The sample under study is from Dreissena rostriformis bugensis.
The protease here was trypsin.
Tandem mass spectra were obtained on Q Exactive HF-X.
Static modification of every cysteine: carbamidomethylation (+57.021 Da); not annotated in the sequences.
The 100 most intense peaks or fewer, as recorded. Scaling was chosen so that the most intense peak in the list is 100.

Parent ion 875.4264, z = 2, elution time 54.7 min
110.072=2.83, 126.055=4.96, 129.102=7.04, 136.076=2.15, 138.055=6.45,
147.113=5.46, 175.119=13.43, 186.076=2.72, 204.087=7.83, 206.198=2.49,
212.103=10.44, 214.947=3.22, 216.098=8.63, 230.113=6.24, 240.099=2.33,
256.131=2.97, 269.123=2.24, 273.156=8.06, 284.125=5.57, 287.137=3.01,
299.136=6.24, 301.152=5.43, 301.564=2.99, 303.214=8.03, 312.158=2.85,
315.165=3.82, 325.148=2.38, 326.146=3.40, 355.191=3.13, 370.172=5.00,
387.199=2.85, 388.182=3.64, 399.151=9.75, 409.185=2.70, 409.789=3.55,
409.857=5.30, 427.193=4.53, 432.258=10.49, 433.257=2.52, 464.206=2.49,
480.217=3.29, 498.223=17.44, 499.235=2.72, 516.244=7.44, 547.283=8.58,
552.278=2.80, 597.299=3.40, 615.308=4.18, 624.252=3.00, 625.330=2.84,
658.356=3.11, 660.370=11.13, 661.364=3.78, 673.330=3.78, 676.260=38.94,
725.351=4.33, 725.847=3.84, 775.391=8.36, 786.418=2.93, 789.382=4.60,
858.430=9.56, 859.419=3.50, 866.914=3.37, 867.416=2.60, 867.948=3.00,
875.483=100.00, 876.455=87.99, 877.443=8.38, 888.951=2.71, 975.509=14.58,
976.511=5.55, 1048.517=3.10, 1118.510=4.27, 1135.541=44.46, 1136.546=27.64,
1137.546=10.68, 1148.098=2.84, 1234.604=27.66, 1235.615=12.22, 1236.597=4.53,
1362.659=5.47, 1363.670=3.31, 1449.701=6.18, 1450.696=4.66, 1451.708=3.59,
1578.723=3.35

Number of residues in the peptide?
16 amino acid residues.

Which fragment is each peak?
175.119  y1
303.214  y2
432.258  y3
547.283  y4
660.370  y5
775.391  y6
975.509  y8
1135.541  y9
1234.604  y10
1362.659  y11
1449.701  y12
725.351  y12²⁺
789.382  y14²⁺
230.113  b3
301.152  b4
388.182  b5
516.244  b6
615.308  b7
858.430  y7-H2O
859.419  y7-NH3
1118.510  y9-NH3
673.330  y11-NH3²⁺
212.103  b3-H2O
370.172  b5-H2O
597.299  b7-H2O
273.156  a4
866.914  precursor-NH3²⁺
216.098  SQ internal
269.123  ASQ-H2O internal
287.137  ASQ internal
315.165  SQV internal
433.257  y3 13C
725.847  y12²⁺ 13C
867.416  precursor-NH3²⁺ 13C
976.511  y8 13C
1136.546  y9 13C
1137.546  y9 13C2
1235.615  y10 13C
1363.670  y11 13C
1450.696  y12 13C
1451.708  y12 13C2

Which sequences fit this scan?
ATGASQVCVTDIDEKR - confident